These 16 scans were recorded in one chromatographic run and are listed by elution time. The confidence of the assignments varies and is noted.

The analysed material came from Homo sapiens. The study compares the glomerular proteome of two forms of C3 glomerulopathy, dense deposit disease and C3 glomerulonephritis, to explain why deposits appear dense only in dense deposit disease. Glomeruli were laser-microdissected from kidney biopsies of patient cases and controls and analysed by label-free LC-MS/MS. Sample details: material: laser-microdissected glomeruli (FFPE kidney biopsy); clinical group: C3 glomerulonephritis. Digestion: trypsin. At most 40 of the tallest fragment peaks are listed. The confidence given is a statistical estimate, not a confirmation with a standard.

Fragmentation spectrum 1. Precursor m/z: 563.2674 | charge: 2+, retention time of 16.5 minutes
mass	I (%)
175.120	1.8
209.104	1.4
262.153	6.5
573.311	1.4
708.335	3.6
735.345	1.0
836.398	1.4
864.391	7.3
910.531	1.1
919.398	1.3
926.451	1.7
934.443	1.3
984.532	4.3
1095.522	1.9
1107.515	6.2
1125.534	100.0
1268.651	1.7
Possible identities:
1) SSSRGPYESR (very likely, 90%)
Peak identities: y1 at 175.120, y2 at 262.153, y6 at 708.335, b7 at 735.345, b8 at 864.391, y8-NH3 at 934.443, a8 at 836.398, p at 1125.534

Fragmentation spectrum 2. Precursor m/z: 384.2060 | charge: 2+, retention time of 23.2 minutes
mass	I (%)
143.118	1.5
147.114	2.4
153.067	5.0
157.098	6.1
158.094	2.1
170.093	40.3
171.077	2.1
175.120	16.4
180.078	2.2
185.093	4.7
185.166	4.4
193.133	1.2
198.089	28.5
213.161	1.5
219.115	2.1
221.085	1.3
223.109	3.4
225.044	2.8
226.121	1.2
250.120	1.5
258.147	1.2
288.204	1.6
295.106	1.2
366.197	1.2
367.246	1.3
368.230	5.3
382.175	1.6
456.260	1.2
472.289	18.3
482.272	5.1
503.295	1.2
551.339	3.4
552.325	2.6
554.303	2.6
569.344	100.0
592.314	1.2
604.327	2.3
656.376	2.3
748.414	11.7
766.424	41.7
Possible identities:
1) [-17.0265]-QSPSPLR (very likely, 90%)
2) [-17.0265]-QSPSPIR (long shot, 10%)
The I/L forms fit the peaks equally well.
Peak identities, assuming the first: y1 at 175.120, y2 at 288.204, y4 at 472.289, y5 at 569.344, y6 at 656.376, y1-NH3 at 158.094, y3-H2O at 367.246, y3-NH3 at 368.230, a2 at 171.077, internal SP-CO at 157.098, internal SP at 185.093

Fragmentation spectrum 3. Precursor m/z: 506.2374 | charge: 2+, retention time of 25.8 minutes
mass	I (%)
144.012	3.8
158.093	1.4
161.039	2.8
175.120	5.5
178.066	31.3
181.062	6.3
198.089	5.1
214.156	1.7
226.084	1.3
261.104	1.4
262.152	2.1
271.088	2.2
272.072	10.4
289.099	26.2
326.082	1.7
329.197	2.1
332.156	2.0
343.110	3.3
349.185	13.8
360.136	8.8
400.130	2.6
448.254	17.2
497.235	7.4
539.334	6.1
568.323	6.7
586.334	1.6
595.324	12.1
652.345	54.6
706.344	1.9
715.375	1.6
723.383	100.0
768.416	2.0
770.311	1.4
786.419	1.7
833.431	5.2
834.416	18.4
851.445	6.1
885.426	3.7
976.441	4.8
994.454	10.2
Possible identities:
1) C[+57.0215]QAGFVSSR (near certain, 99%)
Peak identities: y1 at 175.120, y2 at 262.152, y3 at 349.185, y4 at 448.254, y5 at 595.324, y6 at 652.345, y7 at 723.383, y8 at 851.445, b2 at 289.099, b3 at 360.136, y1-NH3 at 158.093, y3-NH3 at 332.156, y8-H2O at 833.431, y8-NH3 at 834.416, b2-H2O at 271.088, b2-NH3 at 272.072, b3-NH3 at 343.110, b4-NH3 at 400.130, a2 at 261.104, p-H2O++ at 497.235

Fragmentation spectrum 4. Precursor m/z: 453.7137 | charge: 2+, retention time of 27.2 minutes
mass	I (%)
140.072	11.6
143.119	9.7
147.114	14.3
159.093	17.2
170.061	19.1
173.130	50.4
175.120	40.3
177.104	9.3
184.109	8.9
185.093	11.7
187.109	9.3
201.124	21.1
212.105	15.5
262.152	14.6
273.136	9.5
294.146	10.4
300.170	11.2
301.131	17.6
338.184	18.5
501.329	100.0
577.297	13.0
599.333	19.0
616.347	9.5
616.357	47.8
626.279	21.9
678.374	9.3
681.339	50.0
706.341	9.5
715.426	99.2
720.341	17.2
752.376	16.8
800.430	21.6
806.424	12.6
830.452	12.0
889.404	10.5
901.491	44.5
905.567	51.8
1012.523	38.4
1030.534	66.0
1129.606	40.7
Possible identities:
1) WEDTVEK (very likely, 85%)
Peak identities: y1 at 147.114, y6 at 720.341, immonium W at 159.093

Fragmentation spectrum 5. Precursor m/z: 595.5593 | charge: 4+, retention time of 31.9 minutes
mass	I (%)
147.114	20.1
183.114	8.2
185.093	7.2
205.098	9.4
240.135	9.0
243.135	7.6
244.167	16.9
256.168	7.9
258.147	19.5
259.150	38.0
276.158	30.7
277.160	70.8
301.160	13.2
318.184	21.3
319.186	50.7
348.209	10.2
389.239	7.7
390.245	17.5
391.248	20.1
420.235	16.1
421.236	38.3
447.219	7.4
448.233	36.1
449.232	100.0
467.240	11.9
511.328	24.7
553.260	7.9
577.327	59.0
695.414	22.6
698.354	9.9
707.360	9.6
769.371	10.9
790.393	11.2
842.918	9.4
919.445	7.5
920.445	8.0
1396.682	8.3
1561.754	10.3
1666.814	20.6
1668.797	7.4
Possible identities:
1) EDQSEDKKRPSLPSSPSPGLPK (toss-up, 60%)
Peak identities: y1 at 147.114, y2 at 244.167, y5 at 511.328, y5++ at 256.168, y7 at 695.414, y7++ at 348.209, b12++ at 707.360, b15++ at 842.918, b12-NH3 at 1396.682, b12-H2O++ at 698.354, b14-H2O++ at 790.393, b15-H2O at 1666.814

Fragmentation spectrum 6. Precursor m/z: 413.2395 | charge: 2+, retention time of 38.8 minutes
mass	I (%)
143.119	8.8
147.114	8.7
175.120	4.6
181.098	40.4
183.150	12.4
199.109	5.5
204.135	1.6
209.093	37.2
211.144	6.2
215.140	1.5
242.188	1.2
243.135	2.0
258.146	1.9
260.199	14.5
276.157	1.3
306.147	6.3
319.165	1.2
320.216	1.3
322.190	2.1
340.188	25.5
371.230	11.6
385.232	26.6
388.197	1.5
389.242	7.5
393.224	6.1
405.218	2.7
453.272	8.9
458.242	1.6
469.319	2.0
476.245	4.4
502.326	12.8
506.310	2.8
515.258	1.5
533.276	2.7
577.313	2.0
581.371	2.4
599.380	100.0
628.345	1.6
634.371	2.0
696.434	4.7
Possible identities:
1) EPPLELK (near certain, 99%)
Peak identities: y1 at 147.114, y2 at 260.199, y3 at 389.242, y4 at 502.326, y5 at 599.380, y6 at 696.434, y2-H2O at 242.188, y3-H2O at 371.230, y5-H2O at 581.371, b2-H2O at 209.093, b3-H2O at 306.147, a2 at 199.109, internal PL-CO at 183.150, internal PL at 211.144, internal LE-CO at 215.140, internal LE at 243.135, internal PLE at 340.188, internal PLEL at 453.272

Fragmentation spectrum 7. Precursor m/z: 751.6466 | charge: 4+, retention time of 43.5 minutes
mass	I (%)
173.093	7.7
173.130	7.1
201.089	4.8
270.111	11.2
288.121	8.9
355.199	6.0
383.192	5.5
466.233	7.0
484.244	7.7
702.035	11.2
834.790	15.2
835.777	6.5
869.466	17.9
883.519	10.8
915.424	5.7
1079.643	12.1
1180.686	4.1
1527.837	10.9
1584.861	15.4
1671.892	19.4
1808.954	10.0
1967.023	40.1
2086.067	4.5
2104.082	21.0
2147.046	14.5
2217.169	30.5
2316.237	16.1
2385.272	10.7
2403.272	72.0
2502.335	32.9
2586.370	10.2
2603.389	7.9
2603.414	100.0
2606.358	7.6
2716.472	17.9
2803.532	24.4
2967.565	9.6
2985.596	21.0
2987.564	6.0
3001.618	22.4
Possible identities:
1) EASITVSVLHGTHSGPSYTPVPGSTRPIR (near certain, 99%)
Peak identities: y8 at 883.519, y10 at 1079.643, y11 at 1180.686, y14 at 1527.837, y15 at 1584.861, y16 at 1671.892, y17 at 1808.954, y19 at 1967.023, y20 at 2104.082, y20+++ at 702.035, y21 at 2217.169, y22 at 2316.237, y23 at 2403.272, y24 at 2502.335, y24+++ at 834.790, y25 at 2603.389, y26 at 2716.472, b2 at 201.089, b3 at 288.121, y20-H2O at 2086.067, y23-H2O at 2385.272, y25-NH3 at 2586.370, b3-H2O at 270.111, b4-H2O at 383.192, b5-H2O at 484.244, a2 at 173.093

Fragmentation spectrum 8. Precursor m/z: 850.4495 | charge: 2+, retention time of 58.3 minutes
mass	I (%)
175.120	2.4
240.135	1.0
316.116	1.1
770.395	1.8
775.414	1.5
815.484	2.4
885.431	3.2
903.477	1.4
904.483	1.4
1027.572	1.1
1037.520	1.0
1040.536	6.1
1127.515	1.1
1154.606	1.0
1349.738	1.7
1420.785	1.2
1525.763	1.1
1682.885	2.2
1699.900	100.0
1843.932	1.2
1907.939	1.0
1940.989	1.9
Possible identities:
1) FANSPRPDLWVLER (very likely, 90%)
Peak identities: y1 at 175.120, y6 at 815.484, y8 at 1027.572, b7 at 770.395, b8 at 885.431, b13 at 1525.763, y11-H2O at 1349.738, p at 1699.900

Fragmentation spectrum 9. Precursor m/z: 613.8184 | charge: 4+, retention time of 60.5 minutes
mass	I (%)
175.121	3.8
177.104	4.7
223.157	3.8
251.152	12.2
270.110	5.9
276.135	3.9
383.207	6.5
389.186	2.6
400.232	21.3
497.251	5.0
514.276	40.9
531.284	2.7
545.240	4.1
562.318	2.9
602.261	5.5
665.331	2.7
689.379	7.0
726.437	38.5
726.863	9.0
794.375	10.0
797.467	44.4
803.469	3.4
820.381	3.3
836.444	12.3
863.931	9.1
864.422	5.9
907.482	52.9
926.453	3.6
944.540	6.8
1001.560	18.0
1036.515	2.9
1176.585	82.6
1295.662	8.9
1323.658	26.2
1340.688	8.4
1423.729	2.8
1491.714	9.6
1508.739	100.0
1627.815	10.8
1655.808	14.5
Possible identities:
1) HLISTHFAPGDFQGFALVNPQR (near certain, 99%)
Peak identities: y1 at 175.121, y3 at 400.232, y4 at 514.276, y6 at 726.437, y7 at 797.467, y8 at 944.540, y9 at 1001.560, b2 at 251.152, b6 at 689.379, b7 at 836.444, b8 at 907.482, b10++ at 531.284, b11 at 1176.585, b12 at 1323.658, b14 at 1508.739, b15 at 1655.808, b16++ at 863.931, y3-NH3 at 383.207, y4-NH3 at 497.251, y19-NH3++ at 1036.515, b14-NH3 at 1491.714, a2 at 223.157, a12 at 1295.662, a15 at 1627.815, internal PGD at 270.110, internal FQ at 276.135, internal PGDFQ at 545.240, internal PGDFQG at 602.261

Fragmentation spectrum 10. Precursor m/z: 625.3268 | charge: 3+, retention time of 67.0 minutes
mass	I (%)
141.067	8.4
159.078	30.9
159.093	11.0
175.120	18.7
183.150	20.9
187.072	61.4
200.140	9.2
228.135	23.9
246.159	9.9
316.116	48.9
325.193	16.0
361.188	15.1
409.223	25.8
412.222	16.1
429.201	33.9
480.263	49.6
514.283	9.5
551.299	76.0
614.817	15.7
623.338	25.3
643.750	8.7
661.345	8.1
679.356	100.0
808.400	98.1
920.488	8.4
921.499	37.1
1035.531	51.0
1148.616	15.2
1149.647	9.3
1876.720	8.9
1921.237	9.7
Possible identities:
1) GEELLSPLNLEQAAYAR (near certain, 99%)
Peak identities: y1 at 175.120, y2 at 246.159, y3 at 409.223, y4 at 480.263, y5 at 551.299, y6 at 679.356, y7 at 808.400, y9 at 1035.531, y10 at 1148.616, y11++ at 623.338, b2 at 187.072, b3 at 316.116, b4 at 429.201, y11-NH3++ at 614.817, a2 at 159.078, internal LN-CO at 200.140, internal LN at 228.135, internal SPLN at 412.222

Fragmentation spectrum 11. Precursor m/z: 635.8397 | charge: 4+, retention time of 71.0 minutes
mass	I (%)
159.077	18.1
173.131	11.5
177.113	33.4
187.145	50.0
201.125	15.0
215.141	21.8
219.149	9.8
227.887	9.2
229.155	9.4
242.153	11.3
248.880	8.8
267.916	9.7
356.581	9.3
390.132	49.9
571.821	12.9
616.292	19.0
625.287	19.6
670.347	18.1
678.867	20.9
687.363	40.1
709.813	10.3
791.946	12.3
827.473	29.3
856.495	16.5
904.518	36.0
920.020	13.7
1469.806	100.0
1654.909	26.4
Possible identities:
1) TLVVC[+57.0215]EGQALLDVTHSELTVTVR (very likely, 90%)
Peak identities: y8 at 904.518, y10++ at 571.821, y12++ at 678.867, y13 at 1469.806, y14++ at 791.946, y15++ at 827.473, y17++ at 920.020, b2 at 215.141, y12-NH3++ at 670.347, a2 at 187.145, internal VT-CO at 173.131, internal VT at 201.125

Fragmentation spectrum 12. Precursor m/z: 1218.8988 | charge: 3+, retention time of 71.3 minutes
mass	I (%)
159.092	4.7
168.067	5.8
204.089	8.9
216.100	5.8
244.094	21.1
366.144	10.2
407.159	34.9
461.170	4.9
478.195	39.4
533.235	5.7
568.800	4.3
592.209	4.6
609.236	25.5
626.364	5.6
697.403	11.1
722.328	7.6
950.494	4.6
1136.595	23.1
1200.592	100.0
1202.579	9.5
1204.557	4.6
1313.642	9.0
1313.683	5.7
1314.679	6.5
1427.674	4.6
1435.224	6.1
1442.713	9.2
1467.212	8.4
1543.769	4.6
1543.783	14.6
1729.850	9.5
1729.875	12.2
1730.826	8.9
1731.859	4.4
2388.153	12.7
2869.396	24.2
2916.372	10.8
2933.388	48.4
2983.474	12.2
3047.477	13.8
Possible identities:
1) NEYAMIGNNM[+15.9949]ITC[+57.0215]INGIWTELPM[+15.9949]C[+57.0215]VATHQLK (very likely, 90%)
Peak identities: y5 at 626.364, y6 at 697.403, y10 at 1200.592, y11 at 1313.683, y12 at 1442.713, y13 at 1543.769, y14 at 1729.850, y20 at 2388.153, y25 at 2933.388, y25++ at 1467.212, b2 at 244.094, b3 at 407.159, b4 at 478.195, b5 at 609.236, b6 at 722.328, y10-CH4SO at 1136.595, y25-CH4SO at 2869.396, y25-NH3 at 2916.372, b4-NH3 at 461.170, b5-NH3 at 592.209, a2 at 216.100, immonium W at 159.092, y11 13C at 1314.679

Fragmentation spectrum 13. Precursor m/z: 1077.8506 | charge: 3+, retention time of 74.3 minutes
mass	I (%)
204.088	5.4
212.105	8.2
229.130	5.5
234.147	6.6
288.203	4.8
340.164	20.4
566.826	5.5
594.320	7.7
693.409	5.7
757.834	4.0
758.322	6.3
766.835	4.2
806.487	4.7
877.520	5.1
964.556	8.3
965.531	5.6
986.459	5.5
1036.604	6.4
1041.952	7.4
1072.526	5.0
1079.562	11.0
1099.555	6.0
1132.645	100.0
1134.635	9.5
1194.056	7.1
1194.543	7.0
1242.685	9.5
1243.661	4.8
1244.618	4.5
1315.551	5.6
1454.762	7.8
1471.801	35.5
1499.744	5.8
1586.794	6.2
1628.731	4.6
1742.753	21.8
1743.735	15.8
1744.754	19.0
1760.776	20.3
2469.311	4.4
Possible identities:
1) QGSTTDNAC[+57.0215]HLFAELDPNQPASAIVNFVSK (very likely, 90%)
Peak identities: y2 at 234.147, y5 at 594.320, y6 at 693.409, y7 at 806.487, y8 at 877.520, y9 at 964.556, y11 at 1132.645, y11++ at 566.826, y14 at 1471.801, b14++ at 766.835, b16 at 1760.776, y12-H2O at 1242.685, y12-NH3 at 1243.661, y14-NH3 at 1454.762, b12-NH3 at 1315.551, b14-H2O++ at 757.834, b14-NH3++ at 758.322, b15-NH3 at 1628.731, b16-H2O at 1742.753, b16-NH3 at 1743.735, b19-NH3++ at 1041.952, internal PN at 212.105, internal PNQ at 340.164, b16-NH3 13C at 1744.754

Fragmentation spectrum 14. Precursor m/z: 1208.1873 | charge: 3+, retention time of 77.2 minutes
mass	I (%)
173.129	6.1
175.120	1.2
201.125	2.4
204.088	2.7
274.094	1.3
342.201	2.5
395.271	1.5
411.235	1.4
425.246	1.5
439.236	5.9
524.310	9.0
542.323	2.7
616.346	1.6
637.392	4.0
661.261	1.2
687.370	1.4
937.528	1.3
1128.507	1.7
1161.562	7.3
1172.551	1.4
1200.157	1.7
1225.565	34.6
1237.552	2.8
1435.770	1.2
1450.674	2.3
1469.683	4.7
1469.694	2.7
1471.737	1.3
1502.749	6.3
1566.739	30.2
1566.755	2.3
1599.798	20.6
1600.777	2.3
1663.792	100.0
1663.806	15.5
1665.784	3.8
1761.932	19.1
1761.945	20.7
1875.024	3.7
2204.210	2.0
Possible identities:
1) TVSDC[+57.0215]C[+57.0215]PDFWDFC[+57.0215]LGVPPPFPPIQGC[+57.0215]M[+15.9949]HGGR (very likely, 90%)
Peak identities: y1 at 175.120, y10 at 1128.507, y11 at 1225.565, y13 at 1469.683, y14 at 1566.739, y15 at 1663.792, y25++ at 1450.674, b2 at 201.125, y11-CH4SO at 1161.562, y14-CH4SO at 1502.749, y15-CH4SO at 1599.798, a2 at 173.129, internal PPPF at 439.236, internal PDFWD at 661.261

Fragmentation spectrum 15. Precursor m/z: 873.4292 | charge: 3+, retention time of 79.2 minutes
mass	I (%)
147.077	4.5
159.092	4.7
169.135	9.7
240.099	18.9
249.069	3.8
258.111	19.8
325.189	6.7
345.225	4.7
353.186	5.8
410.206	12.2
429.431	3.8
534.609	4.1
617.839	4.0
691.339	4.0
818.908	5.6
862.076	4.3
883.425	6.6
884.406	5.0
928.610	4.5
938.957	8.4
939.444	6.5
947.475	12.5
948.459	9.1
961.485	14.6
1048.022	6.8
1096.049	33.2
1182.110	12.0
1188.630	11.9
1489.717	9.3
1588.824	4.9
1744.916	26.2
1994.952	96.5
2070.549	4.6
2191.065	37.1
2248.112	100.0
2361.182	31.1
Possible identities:
1) EQLGPVTQEFWDNLEKETEGLR (very likely, 90%)
Peak identities: y3 at 345.225, y8 at 961.485, y10 at 1188.630, y12 at 1489.717, y13++ at 818.908, y14++ at 883.425, y16 at 1994.952, y18 at 2191.065, y18++ at 1096.049, y19 at 2248.112, y20 at 2361.182, b2 at 258.111, y15-NH3++ at 938.957, b2-H2O at 240.099, b3-H2O at 353.186, b4-H2O at 410.206, immonium W at 159.092

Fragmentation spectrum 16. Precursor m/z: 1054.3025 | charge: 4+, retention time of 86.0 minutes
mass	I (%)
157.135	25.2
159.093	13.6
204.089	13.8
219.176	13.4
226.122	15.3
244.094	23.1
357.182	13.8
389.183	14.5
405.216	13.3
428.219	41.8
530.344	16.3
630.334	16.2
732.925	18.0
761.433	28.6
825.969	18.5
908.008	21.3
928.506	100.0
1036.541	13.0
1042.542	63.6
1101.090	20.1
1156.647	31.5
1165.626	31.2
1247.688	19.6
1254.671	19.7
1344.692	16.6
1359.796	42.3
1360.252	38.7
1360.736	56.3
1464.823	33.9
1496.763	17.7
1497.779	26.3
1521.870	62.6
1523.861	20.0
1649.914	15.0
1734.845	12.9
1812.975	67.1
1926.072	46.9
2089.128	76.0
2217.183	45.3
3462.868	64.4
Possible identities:
1) ALNEINQFYQKFPQYLQYLYQGPIVLNPWDQVKR (very likely, 90%)
Peak identities: y4 at 530.344, y7 at 928.506, y8 at 1042.542, y12 at 1464.823, y12++ at 732.925, y13 at 1521.870, y13++ at 761.433, y14 at 1649.914, y15 at 1812.975, y16 at 1926.072, y17 at 2089.128, y18 at 2217.183, y19++ at 1165.626, b4 at 428.219, b12 at 1496.763, y17-NH3++ at 1036.541, y19-H2O++ at 1156.647, a2 at 157.135, internal NE at 244.094, internal PQY at 389.183, internal QYL at 405.216, immonium W at 159.093, b12 13C at 1497.779